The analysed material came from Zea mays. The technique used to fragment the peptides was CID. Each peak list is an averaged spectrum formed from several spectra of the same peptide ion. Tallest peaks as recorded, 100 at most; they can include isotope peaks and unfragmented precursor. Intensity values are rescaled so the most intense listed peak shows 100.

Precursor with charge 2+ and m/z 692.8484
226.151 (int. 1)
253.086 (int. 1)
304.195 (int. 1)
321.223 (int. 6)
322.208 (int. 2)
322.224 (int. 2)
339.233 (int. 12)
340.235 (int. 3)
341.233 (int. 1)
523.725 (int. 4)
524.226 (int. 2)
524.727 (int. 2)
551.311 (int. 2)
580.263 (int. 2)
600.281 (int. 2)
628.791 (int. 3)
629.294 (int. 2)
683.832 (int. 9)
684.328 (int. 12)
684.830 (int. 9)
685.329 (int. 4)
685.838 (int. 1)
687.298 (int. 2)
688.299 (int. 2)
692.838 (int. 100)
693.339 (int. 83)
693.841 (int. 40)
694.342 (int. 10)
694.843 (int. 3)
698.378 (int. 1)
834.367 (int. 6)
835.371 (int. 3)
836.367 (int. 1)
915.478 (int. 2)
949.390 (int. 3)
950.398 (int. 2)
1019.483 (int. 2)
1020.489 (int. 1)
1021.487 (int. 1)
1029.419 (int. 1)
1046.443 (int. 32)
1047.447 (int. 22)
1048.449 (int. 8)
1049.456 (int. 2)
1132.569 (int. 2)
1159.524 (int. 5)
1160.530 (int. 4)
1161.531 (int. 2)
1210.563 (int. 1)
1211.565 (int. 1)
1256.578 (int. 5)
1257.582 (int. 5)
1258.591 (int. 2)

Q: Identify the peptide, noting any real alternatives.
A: KPIPDFSFYDR (prob. 99%)

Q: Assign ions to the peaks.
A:
| m/z | ion |
|---|---|
| 692.838 | p(2+) |
| 693.339 | p(2+)+i |
| 693.841 | p(2+)+2i |
| 1046.443 | y8 |
| 1047.447 | y8+i |
| 684.328 | p-17(2+) |
| 339.233 | b3 |
| 694.342 | p(2+)+3i |
| 684.830 | p-17(2+)+i |
| 683.832 | p-18(2+) |
| 1048.449 | y8+2i |
| 834.367 | y6 |
| 321.223 | b3-18 |
| 1256.578 | y10 |
| 1159.524 | y9 |
| 1257.582 | y10+i |
| 1160.530 | y9+i |
| 523.725 | y8(2+) |
| 685.329 | p-17(2+)+2i |
| 340.235 | b3+i |
| 835.371 | y6+i |
| 949.390 | y7 |
| 628.791 | y10(2+) |
| 524.226 | y8(2+)+i |
| 687.298 | y5 |
| 524.727 | y8(2+)+2i |
| 629.294 | y10(2+)+i |
| 322.208 | b3-17 |
| 950.398 | y7+i |
| 1049.456 | y8+3i |
| 551.311 | b5 |
| 580.263 | y9(2+) |
| 1258.591 | y10+2i |
| 1161.531 | y9+2i |
| 688.299 | y5+i |
| 322.224 | b3-18+i |
| 226.151 | b2 |
| 1029.419 | y8-17 |
| 685.838 | p-17(2+)+3i |
| 1210.563 | b10 |
| 836.367 | y6+2i |
| 698.378 | b6 |
| 1211.565 | b10+i |
| 341.233 | b3+2i |

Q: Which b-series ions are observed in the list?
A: b2, b3, b5, b6 and b10.

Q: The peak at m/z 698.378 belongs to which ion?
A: m/z 698.378 is due to b6, that is, the first 6 residues (KPIPDF), charge 1+.

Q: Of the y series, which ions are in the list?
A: y5, y6, y7, y8, y9 and y10.